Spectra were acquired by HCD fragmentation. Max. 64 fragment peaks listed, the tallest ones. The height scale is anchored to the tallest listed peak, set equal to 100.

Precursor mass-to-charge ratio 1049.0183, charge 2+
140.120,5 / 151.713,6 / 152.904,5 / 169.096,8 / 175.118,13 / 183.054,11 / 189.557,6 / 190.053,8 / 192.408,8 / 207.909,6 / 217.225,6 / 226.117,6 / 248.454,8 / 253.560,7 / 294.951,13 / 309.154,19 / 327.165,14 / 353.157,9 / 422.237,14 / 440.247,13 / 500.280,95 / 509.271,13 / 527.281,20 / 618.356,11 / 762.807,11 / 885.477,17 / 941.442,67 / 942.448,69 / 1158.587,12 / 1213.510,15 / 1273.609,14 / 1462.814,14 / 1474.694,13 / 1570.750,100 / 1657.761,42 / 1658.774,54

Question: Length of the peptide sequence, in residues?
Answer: 21 residues.

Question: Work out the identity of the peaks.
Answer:
ion	m/z
b2	169.096
y1	175.118
b3	226.117
b4-H2O	309.154
b4	327.165
b5-H2O	422.237
b5	440.247
y4	500.280
b6-H2O	509.271
b6	527.281
y9	885.477
y11	1158.587
y12	1273.609
y15	1570.750
y16	1657.761
y16+i	1658.774

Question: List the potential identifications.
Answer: PAGTLSPEADC(+57.02)LGTGAVPVER
Confidence: 99%